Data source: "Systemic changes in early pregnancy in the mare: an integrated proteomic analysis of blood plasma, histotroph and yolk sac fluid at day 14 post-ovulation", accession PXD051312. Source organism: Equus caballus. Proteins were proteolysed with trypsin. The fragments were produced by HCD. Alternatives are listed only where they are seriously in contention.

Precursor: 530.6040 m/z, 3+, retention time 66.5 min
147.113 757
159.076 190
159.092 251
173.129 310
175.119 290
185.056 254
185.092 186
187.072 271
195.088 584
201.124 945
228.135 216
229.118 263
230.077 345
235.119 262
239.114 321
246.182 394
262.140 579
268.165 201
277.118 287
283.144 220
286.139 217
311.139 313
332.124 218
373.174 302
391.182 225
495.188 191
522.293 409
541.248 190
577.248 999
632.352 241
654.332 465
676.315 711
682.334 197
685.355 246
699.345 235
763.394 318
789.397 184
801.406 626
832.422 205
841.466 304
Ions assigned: y1 +K = 147.113, y2 +D = 262.140, y3 +E = 391.182, y5 +GE = 577.248, y6 +V = 676.315, y7 +I = 789.397, b5 = 541.248, b6 +L = 654.332, b7 +F = 801.406, y3-H2O = 373.174, b3-H2O = 239.114, internal-VGE = 286.139
Top hit: AQGHFLFIVGEEDK (near certain)
Backbone bonds with an ion: 8 of 13 | Protein match: Bile acid-CoA:amino acid N-acyltransferase (BAAT, F7CVD9) | Residues: 365-378 | Precursor neutral mass: 1588.790 Da